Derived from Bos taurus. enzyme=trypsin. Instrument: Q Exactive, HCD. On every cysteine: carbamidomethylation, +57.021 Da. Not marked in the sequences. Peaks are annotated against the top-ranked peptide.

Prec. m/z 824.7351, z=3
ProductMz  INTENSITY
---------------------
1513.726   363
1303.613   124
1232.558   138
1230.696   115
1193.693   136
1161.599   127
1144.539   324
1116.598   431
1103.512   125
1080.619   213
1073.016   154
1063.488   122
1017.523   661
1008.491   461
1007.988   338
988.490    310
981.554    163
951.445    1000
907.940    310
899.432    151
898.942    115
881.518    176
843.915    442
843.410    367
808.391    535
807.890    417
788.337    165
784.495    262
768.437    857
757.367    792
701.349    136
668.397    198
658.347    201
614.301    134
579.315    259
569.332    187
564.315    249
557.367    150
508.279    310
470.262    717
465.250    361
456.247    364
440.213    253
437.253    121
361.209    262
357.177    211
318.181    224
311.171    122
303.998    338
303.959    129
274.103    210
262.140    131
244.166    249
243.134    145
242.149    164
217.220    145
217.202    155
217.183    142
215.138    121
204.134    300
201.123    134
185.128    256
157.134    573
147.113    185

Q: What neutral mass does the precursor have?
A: The calculation (m/z − 1.00728) × 3 returns 2471.183 Da.

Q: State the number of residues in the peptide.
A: It has 24 residues.

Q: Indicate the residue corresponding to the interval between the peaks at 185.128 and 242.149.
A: Gap of 57.021 observed, consistent with residue mass 57.021 for glycine (G).

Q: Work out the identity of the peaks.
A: 147.113 is y1 | 157.134 is a2 | 185.128 is b2 | 204.134 is y2 | 242.149 is b3 | 274.103 is internal-GSE | 311.171 is b4-H2O | 440.213 is b5-H2O | 658.347 is b7 | 701.349 is y7 | 757.367 is y14 2+ | 807.890 is y15 2+ | 808.391 is y15 2+ iso1 | 843.410 is y16 2+ | 843.915 is y16 2+ iso1 | 898.942 is y17-H2O 2+ | 899.432 is y17-NH3 2+ | 907.940 is y17 2+ | 951.445 is y18 2+ | 988.490 is y9 | 1007.988 is y19 2+ | 1008.491 is y19 2+ iso1 | 1103.512 is y10 | 1144.539 is y22 2+ | 1232.558 is y11 | 1513.726 is y14

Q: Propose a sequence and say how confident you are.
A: ALGSELSEATPALEDMRPVGEDGK
How sure: 99%
Another precursor seems to contribute: GM(ox)NTLVGYDLVPEPK (2+, m/z 824.92): 244.166 is y2 | 470.262 is y4 | 569.332 is y5 | 1017.523 is y9 | 1116.598 is y10